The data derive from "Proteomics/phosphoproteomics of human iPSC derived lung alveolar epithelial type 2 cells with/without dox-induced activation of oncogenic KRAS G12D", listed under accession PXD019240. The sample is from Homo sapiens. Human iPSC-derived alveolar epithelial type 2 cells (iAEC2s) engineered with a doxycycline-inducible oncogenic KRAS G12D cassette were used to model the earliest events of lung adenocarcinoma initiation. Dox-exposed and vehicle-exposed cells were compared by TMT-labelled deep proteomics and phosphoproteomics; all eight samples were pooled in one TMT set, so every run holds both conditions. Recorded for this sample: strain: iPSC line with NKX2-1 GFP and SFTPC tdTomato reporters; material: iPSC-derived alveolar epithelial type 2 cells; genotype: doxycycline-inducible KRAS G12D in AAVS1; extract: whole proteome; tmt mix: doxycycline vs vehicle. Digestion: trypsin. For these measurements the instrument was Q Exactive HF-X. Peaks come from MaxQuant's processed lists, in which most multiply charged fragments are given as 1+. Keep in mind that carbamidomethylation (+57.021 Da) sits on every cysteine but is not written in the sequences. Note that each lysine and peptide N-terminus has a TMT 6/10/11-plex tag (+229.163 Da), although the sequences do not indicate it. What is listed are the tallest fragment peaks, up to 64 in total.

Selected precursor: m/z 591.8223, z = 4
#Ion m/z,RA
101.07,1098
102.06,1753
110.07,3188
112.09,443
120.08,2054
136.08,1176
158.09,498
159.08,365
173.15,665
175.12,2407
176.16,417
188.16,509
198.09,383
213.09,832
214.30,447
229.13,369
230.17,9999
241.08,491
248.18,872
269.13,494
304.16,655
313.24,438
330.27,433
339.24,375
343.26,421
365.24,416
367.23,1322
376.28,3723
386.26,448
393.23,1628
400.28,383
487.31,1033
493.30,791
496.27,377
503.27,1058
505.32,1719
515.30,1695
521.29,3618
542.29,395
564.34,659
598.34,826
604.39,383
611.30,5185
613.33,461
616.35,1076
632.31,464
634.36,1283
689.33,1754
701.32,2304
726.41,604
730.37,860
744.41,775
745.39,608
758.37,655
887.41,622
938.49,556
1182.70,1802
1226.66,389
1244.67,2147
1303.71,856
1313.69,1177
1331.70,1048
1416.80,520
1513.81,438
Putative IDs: {"HEDFEKSLSAQEEK": 0.99}
Modified residues: only the fixed ones
Formula: C95[13C]12H169N22[15N]3O34
Calculated monoisotopic mass: 2363.2577 Da
Matched intensity: 58%
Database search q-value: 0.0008
Interpreted peaks: 101.07 immonium Q, 102.06 immonium E, 110.07 immonium H, 120.08 immonium F, 230.17 intact tag, 339.24 a1+, 367.23 b1+, 376.28 y1+, 487.31 y2-H2O+, 493.30 y9+++, 496.27 b2+, 505.32 y2+, 611.30 b3+, 616.35 y3-H2O+, 634.36 y3+, 730.37 a4+, 744.41 y4-H2O+, 745.39 y4-NH3+, 758.37 b4+, 887.41 b5+, 1226.66 b6-H2O+, 1244.67 b6+, 1303.71 a7+, 1313.69 b7-H2O+, 1331.70 b7+, 1513.81 b9-H2O+